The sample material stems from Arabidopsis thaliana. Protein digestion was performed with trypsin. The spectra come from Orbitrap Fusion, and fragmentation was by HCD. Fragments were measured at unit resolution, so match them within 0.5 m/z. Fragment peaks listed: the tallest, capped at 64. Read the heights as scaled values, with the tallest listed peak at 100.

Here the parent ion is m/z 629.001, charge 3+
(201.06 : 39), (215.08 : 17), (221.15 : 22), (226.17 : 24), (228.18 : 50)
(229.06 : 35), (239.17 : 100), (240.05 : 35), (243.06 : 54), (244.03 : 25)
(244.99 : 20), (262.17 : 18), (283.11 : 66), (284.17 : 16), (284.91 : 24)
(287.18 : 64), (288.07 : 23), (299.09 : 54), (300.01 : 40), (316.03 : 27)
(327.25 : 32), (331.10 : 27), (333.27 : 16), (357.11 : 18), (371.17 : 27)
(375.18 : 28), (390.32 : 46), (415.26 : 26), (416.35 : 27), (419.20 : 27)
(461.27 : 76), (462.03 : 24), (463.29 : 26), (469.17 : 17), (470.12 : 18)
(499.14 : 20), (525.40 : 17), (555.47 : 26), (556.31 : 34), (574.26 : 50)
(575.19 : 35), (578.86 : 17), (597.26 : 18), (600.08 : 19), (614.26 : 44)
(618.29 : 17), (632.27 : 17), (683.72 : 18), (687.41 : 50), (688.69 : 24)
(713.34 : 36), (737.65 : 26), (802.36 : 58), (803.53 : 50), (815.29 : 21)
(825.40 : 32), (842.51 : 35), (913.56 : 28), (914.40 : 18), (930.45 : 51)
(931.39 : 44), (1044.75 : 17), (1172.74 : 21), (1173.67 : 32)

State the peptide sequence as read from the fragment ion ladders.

With a charge of 3+, the precursor at m/z 629.001 amounts to 1883.981 Da as a neutral molecule.

y fragments, read from the C-terminus, starting with one water and one proton (19.018):
y2 262.17: +243.15 = a gap (could be D + K/Q, or E + N, or G + W, or R + S, in either order)
y3 333.27: +71.10 = A
y4 390.32: +57.05 = G
y5 461.27: +70.95 = A
y6 574.26: +112.99 = L/I
y7 687.41: +113.15 = L/I
y8 802.36: +114.95 = D
y9 930.45: +128.09 = K/Q
Subtracting the last y ion from MH+: 954.54 = a stretch that the mass alone does not identify

b series, read from the N-terminus, starting from a proton (1.007):
b2 228.18: +227.17 = a gap (could be A + R, or K/Q + V, or L/I + N, in either order)
b3 299.09: +70.91 = A
b5 499.14: +200.05 = a gap (could be A + E, or C + P, or L/I + S, or T + V, in either order)
b6 614.26: +115.12 = D
b7 713.34: +99.08 = V
b8 842.51: +129.17 = E

Across the two ladders, b 842.51 to the complement of y 930.45: 113.04 = L/I

These steps get as far as <227.17>A<200.05>DVEL(K/Q)DLLAGA<243.15>, leaving the gaps open. Each L may be isoleucine.

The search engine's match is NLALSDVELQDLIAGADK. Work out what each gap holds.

227.17 = NL (calculated 227.127)
200.05 = LS (calculated 200.116)
243.15 = DK (calculated 243.122)
The whole peptide comes to 1883.984 Da, against 1883.981 measured.

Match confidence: 99%
Fragment ions:
y2	262.17
y3	333.27
y4	390.32
y5	461.27
y6	574.26
y7	687.41
y8	802.36
y9	930.45
y14(2+)	737.65
b2	228.18
b3	299.09
b5	499.14
b6	614.26
b7	713.34
b8	842.51
b11(2+)	600.08
b6-NH3	597.26
b8-NH3	825.40
b9-H2O(2+)	469.17